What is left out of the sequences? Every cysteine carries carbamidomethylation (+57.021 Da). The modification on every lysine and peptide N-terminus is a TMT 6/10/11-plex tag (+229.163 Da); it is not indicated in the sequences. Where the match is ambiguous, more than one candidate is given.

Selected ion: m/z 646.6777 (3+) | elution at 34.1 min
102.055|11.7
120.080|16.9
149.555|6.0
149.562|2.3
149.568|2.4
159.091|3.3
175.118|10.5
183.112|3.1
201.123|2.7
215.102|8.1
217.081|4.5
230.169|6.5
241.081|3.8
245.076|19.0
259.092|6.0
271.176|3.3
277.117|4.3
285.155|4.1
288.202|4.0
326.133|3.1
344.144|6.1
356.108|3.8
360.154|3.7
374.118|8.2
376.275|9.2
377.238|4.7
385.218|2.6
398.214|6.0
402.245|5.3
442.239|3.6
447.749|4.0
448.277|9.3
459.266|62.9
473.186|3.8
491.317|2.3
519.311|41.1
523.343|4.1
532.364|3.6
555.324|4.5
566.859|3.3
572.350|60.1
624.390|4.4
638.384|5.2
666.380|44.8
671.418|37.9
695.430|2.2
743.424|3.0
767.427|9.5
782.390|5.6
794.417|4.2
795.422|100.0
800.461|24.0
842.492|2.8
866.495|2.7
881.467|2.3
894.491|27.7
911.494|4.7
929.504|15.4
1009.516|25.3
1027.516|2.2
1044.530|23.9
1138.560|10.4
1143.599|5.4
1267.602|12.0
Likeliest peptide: FAAFEVDEEVLGNLR (confidence 99%)
Mods: only the fixed ones
Formula: C85[13C]4H137N20[15N]O27
Calculated mass: 1937.0097 Da
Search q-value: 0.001
Source protein: ATP synthase subunit gamma (CTHT_0057740, G0SCM3)
Organism: Chaetomium thermophilum
Observed mass: 1937.011 Da
Peptide ends: one end was not made by the enzyme
Interpreted peaks:
ion	m/z
y1	175.118
y2	288.202
y3	402.245
y4	459.266
y5	572.350
y6	671.418
y7	800.461
y8	929.504
y9	1044.530
y10	1143.599
b1	377.238
b2	448.277
b3	519.311
b4	666.380
b5	795.422
b6	894.491
b7	1009.516
b8	1138.560
b9	1267.602
y2-NH3	271.176
y3-NH3	385.218
y4-NH3	442.239
y5-NH3	555.324
y8-H2O	911.494
a3	491.317
a4	638.384
a5	767.427
a6	866.495
internal VD	215.102
internal DE-CO	217.081
internal EE-H2O	241.081
internal DE	245.076
internal EE	259.092
internal FE	277.117
internal LGN	285.155
internal EVD-H2O	326.133
internal EVD	344.144
internal DEE-H2O	356.108
internal DEE	374.118
internal EVDE	473.186
immonium E	102.055
immonium F	120.080
cleaved tag	230.169

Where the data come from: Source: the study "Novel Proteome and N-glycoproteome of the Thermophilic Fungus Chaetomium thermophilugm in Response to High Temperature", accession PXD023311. This sample is of Thermochaetoides thermophila origin. Sample conditions: strain: CGMCC 3.17990; material: mycelium; medium: CCM medium; time: 3 days growth; temperature: 30, 50 and 55 °C mixed in one TMT set; fraction: 14. enzyme=trypsin. Precursors were fragmented using HCD; instrument: Q Exactive Plus.